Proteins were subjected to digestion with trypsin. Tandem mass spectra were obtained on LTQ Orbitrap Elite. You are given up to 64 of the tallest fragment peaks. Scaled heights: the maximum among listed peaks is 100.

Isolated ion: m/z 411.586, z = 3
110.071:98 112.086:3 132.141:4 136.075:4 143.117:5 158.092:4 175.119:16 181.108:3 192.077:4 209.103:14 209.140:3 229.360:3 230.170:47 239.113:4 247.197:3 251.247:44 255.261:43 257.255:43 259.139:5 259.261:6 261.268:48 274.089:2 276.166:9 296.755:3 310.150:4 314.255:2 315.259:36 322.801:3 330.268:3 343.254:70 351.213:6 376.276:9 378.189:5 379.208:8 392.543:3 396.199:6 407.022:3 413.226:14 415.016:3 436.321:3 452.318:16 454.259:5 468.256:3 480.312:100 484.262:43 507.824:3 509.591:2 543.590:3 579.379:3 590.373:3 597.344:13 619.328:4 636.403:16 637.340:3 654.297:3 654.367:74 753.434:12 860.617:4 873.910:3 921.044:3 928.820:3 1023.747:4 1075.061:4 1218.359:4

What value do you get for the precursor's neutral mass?
The value is 1231.736 Da, the product of (m/z − 1.00728) and 3.

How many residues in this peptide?
Number of residues: 9.

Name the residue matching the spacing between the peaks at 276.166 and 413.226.
The observed gap, 137.060, agrees with the residue mass of histidine (H), 137.059.

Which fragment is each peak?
{"y1 +R": 175.119, "y2 +T": 276.166, "y3 +H": 413.226, "y4 +A": 484.262, "y5 +I": 597.344, "y6 +G": 654.367, "y7 +V": 753.434, "b1 +(+229.16)-I": 343.254, "b2 +H": 480.312, "b3 +V": 579.379, "b4 +G": 636.403, "y1-NH3": 158.092, "y2-NH3": 259.139, "y3-NH3": 396.199, "y6-NH3": 637.340, "a1": 315.259, "a2": 452.318, "internal AH-CO": 181.108, "internal AH": 209.103, "internal HT": 239.113, "internal AHT": 310.150, "internal GIAH": 379.208, "H immonium": 110.071, "R-NH3 immonium": 112.086, "intact tag": 230.170}

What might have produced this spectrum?
(+229.16)-IHVGIAHTR, 99%

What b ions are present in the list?
b1, b2, b3 and b4.

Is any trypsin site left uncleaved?
Zero.

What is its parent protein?
glutamine--fructose-6-phosphate transaminase (isomerizing) (MGAL_10B057027, A0A8B6ETS8), residues 92 to 100.

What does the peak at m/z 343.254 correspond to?
The signal at m/z 343.254 is annotated b1: the first residue (I), charge 1+.